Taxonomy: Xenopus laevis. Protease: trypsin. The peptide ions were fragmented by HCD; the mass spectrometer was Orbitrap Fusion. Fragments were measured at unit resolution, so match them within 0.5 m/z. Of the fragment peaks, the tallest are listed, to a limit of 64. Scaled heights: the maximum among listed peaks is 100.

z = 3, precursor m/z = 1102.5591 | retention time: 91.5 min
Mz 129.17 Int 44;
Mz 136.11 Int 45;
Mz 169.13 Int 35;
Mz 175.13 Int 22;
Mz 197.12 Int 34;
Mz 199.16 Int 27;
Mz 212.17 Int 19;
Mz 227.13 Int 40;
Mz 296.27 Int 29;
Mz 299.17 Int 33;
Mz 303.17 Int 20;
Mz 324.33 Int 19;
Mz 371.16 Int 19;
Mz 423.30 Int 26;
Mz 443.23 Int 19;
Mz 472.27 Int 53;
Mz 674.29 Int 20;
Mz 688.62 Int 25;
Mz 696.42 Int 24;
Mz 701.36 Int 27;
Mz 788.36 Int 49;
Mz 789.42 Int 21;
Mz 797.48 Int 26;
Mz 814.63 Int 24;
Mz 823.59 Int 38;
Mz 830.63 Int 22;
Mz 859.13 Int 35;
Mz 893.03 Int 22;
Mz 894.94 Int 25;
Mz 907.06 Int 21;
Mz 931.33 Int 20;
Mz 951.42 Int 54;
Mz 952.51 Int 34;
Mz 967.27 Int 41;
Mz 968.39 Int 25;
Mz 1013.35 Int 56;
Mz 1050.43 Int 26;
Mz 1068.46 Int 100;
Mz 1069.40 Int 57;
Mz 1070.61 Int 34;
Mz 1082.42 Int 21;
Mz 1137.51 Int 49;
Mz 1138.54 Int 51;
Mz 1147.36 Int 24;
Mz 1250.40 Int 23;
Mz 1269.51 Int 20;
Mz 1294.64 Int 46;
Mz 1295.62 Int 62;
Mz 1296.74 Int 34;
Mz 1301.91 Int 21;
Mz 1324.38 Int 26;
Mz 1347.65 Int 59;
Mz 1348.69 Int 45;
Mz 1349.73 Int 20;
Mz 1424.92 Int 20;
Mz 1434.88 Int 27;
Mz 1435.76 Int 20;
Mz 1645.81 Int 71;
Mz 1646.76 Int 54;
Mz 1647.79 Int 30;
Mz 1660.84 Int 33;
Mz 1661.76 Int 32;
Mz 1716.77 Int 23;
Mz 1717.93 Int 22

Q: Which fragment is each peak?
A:
175.13  y1 +R
472.27  y4 +PIS
701.36  y6 +TQ
788.36  y7 +S
951.42  y8 +Y
1137.51  y9 +W
1347.65  y11 +PI
1434.88  y12 +S
1645.81  y14 +PN
823.59  y14^2+
1716.77  y15 +A
859.13  y15^2+
443.23  b4
967.27  b8
1068.46  b9 +T
1294.64  b11 +PE
696.42  b12^2+ +P
1660.84  b15 +VVA
830.63  b15^2+
1050.43  b9-18
674.29  b6-17 or y11^2+
136.11  Y immonium
789.42  y7 M+1
952.51  y8 M+1
968.39  b8 M+1
1069.40  b9 M+1
1348.69  y11 M+1
1435.76  y12 M+1
1646.76  y14 M+1
1661.76  b15 M+1
1717.93  y15 M+1

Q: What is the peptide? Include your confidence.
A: GRNDTFYLTPEPVVAPNSPIWYSTQPISR, very strong, 99%

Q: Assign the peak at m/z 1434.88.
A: Assignment for m/z 1434.88: y12, i.e. the last 12 residues (SPIWYSTQPISR), charge 1+.